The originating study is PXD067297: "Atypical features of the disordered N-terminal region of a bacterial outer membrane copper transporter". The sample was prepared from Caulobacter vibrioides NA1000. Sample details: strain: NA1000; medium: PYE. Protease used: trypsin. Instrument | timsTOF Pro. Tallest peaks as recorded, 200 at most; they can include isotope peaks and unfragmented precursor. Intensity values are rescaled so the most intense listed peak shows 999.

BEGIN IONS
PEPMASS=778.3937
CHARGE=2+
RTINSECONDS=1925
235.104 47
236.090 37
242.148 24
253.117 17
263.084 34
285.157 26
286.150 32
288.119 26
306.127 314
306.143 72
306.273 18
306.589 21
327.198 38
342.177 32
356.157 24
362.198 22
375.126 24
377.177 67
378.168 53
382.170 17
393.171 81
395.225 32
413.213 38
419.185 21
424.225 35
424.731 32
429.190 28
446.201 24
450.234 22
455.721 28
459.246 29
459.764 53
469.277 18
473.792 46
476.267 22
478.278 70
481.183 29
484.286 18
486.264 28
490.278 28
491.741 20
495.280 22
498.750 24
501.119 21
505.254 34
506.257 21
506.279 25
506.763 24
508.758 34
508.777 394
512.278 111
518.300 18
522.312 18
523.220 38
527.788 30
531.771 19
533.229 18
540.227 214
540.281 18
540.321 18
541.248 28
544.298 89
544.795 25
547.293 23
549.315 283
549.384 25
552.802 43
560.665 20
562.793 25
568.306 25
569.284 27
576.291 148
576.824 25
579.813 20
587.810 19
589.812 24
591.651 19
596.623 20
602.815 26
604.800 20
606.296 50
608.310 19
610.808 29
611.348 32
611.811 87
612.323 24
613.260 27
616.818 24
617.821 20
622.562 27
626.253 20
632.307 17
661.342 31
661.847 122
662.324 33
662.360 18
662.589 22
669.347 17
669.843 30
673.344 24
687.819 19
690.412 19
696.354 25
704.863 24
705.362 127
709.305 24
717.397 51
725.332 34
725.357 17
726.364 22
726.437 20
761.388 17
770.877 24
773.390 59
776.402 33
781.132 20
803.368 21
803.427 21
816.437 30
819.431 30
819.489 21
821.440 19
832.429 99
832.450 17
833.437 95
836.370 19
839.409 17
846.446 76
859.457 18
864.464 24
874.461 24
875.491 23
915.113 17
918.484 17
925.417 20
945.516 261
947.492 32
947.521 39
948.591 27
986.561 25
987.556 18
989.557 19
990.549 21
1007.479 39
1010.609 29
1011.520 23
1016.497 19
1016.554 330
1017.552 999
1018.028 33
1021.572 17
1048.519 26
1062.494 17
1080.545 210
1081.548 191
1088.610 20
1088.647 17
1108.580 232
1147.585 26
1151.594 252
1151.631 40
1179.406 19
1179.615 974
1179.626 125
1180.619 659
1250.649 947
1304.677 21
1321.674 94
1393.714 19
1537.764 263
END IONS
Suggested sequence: AVAVHAPADLAYAASE (99%)
Matched intensity: 43%; Cleavages seen: 11 of 15; From protein: Phosphatidylglycerophosphate synthase (CCNA_01217, A0A0H3C8X4); Residues: 83-98; Taxon: Caulobacter vibrioides; Neutral mass: 1554.773 Da; Peptide ends: one end was not made by the enzyme
Peak assignments: 306.127: y3+ | 540.227: y5+ | 1007.479: y10+ | 242.148: b3+ | 478.278: b5+ | 549.315: b6+ | 717.397: b8+ | 832.429: b9+ | 945.516: b10+ | 1016.554: b11+ | 508.777: b11++ | 1179.615: b12+ | 1250.649: b13+ | 1321.674: b14+ | 661.342: b14++ | 704.863: b15++ | 288.119: y3-H2O+ | 616.818: b13-H2O++ | 306.143: int. AYA | 833.437: b9+ 13C | 1180.619: b12+ 13C